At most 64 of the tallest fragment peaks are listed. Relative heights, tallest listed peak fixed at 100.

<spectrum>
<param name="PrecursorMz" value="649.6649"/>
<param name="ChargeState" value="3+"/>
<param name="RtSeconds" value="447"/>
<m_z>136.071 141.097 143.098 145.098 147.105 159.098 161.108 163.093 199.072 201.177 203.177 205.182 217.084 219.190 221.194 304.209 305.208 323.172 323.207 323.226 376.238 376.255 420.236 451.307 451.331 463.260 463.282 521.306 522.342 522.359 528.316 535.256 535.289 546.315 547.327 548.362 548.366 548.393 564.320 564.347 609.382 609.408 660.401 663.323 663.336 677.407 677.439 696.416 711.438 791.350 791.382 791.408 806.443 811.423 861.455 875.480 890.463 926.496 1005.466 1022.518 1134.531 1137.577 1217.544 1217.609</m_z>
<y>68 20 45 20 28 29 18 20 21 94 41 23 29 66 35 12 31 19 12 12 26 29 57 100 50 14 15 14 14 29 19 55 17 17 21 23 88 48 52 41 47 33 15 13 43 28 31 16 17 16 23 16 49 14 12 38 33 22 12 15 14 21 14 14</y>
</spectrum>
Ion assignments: 451.307 [y(1) +K(+304.21)]; 522.359 [y(2) +A]; 609.382 [y(3) +S]; 696.416 [y(4) +S]; 376.255 [b(1) +(+304.21)-A]; 463.282 [b(2) +S]; 564.320 [b(3) +T]; 677.407 [b(4) +L]; 806.443 [b(5) +E]; 1022.518 [b(7) +SE]; 1137.577 [b(8) +D]; 546.315 [b(3)-H2O]; 875.480 [b(6)-H2O]
Assignment: (+304.21)-ASTLESEDNSSAK(+304.21), confident, 99%
Mods: an iTRAQ 8-plex tag on the N-terminus and an iTRAQ 8-plex tag on K13
Error: -16.7 ppm
Intensity explained: 24%
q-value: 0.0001
Stretches of unproven order: S6-E7

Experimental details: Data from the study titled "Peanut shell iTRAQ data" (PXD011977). Species sampled: Arachis hypogaea. The sample: run type: fraction series; material: shell; extract: high-pH reversed-phase peptide fraction; itraq channels: mixed treatment conditions. Proteins were cut into peptides with trypsin. Acquired on TripleTOF 5600.